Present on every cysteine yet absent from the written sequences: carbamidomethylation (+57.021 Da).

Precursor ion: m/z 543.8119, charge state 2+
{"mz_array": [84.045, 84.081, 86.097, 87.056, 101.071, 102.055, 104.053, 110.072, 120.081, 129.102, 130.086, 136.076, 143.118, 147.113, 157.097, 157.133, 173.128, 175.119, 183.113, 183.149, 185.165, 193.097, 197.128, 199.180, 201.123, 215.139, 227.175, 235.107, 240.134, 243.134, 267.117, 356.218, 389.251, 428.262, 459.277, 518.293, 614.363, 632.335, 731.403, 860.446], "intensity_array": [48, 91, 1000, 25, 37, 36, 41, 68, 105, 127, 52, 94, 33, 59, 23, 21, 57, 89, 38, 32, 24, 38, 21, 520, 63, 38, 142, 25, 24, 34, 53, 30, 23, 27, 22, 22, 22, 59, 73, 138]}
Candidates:
1) LIEVNETIR, probability 99%
Mods: none; Molecular formula: C47H83N13O16; Monoisotopic mass: 1085.6081 Da; Error: +1.1 ppm; Bonds covered: 6 of 8; Protein match: Ketol-acid reductoisomerase (NADP(+)) (ilvC, B6EP33)
Identified fragments: 84.045: imm. E-18; 86.097: imm. L/I; 87.056: imm. N; 102.055: imm. E; 175.119: y1; 197.128: internal-TI-18; 199.180: a2; 215.139: internal-TI; 227.175: b2; 243.134: internal-IE; 356.218: b3; 389.251: y3; 518.293: y4; 632.335: y5; 731.403: y6; 860.446: y7

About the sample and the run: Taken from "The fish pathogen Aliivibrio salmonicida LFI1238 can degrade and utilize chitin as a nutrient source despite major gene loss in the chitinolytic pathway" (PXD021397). The sample is from Aliivibrio salmonicida LFI1238. Sample details: strain: LFI1238; medium: minimal medium with 1% beta-chitin as sole carbon source; time: mid-exponential phase. enzyme=trypsin. Acquisition details: instrument Q Exactive, fragmentation HCD.